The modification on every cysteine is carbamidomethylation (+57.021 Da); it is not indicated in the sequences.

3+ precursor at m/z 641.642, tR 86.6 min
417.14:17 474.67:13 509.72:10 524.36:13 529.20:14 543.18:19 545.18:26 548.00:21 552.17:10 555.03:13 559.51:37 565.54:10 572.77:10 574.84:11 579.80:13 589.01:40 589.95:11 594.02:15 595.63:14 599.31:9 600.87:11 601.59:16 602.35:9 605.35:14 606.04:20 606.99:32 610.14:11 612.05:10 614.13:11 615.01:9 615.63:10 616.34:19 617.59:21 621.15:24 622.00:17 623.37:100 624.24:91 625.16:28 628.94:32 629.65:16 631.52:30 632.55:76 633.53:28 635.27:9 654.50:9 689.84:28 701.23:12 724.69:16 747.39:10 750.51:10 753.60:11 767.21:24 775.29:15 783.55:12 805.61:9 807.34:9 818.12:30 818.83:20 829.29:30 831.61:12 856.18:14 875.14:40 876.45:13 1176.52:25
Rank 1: VLDGDDTIFAEMAQELR (prob. 90%)
Modifications: none
Molecular formula: C82H131N21O30S
Explained intensity: 25%
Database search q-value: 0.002
Order not fixed by the main ion series: V1-I8
Explained peaks: 417.14 [y3+] | 474.67 [y8++] | 524.36 [b10++] | 545.18 [y4+] | 579.80 [b11-H2O++] | 589.01 [b11++] | 616.34 [y5+] | 654.50 [b12++ or y11++] | 689.84 [b13++] | 747.39 [y6+] | 818.12 [b15++] | 829.29 [b8+] | 875.14 [b16++] | 876.45 [y7+] | 1176.52 [b11+]

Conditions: The enzyme used for digestion was trypsin. Fragmentation technique: CID. Low-resolution MS/MS; allow 0.5 m/z on fragment masses.